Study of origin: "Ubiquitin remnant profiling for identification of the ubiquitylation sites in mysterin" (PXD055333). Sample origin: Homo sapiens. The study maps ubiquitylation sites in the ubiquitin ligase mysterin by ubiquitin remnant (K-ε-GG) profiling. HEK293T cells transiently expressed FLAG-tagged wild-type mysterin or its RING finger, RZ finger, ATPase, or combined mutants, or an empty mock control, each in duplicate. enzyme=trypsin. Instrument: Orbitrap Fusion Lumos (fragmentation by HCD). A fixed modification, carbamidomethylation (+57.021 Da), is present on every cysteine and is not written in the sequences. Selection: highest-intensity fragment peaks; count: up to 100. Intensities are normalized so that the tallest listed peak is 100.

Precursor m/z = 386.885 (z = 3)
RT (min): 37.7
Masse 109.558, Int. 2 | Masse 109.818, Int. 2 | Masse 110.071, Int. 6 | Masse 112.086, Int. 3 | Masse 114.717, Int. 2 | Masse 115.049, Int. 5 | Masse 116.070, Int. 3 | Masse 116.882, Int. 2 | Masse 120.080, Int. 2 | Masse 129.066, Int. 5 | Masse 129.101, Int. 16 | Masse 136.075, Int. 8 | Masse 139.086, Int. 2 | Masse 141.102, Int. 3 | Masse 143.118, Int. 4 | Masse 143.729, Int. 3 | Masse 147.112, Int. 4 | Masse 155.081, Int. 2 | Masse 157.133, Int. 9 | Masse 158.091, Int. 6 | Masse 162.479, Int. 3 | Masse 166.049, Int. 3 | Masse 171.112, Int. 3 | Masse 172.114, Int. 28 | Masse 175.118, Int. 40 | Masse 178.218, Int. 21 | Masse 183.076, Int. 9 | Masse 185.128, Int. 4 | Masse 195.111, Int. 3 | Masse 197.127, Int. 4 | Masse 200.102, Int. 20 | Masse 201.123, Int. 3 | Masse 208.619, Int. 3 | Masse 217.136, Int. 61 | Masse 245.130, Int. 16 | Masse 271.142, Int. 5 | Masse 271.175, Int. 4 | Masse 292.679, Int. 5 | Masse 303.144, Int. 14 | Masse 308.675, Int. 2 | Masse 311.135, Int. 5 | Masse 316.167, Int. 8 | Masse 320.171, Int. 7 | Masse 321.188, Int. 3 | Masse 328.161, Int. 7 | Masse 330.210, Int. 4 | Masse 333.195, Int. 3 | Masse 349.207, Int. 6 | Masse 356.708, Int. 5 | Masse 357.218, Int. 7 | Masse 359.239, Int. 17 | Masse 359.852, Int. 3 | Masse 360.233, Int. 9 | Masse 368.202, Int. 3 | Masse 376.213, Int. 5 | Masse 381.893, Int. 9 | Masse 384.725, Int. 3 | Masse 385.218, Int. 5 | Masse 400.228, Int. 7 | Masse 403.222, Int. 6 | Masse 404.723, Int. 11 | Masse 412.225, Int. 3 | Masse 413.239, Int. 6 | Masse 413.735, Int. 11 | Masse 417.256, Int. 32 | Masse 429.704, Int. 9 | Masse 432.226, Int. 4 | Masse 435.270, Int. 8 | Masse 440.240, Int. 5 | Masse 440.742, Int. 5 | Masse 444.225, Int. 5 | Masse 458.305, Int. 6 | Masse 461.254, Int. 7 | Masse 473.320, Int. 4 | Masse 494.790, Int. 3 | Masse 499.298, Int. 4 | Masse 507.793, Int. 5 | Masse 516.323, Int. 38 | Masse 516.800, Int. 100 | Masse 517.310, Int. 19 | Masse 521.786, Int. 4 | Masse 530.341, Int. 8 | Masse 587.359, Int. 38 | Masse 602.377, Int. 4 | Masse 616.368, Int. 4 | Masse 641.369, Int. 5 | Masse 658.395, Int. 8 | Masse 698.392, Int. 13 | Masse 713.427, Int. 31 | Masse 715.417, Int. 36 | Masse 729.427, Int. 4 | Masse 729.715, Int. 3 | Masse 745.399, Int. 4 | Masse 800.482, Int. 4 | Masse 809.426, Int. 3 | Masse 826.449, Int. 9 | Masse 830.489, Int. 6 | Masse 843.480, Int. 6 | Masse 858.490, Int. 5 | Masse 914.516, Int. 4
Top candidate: MLAQQAVK[GG]R [0.99]
Formula: C48H87N17O14S | Matched intensity: 35% | Bonds covered: 7 of 8 | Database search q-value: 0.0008 | Protein match: Dolichyl-diphosphooligosaccharide--protein glycosyltransferase subunit 2 (RPN2, P04844) | Taxon: Homo sapiens | Order not shown by the fragments: M1-L2
Identified fragments: {"a2": 217.136, "y1": 175.118, "y4": 587.359, "y3": 516.323, "y5": 715.417, "y2": 417.256, "b2": 245.130, "y5-NH3": 698.392, "y6-NH3": 826.449, "b3": 316.167, "y2-NH3": 400.228, "AQQ internal": 328.161, "y1-NH3": 158.091, "y6": 843.480, "b4": 444.225, "y7": 914.516, "y3-NH3": 499.298, "immonium R-NH3": 112.086}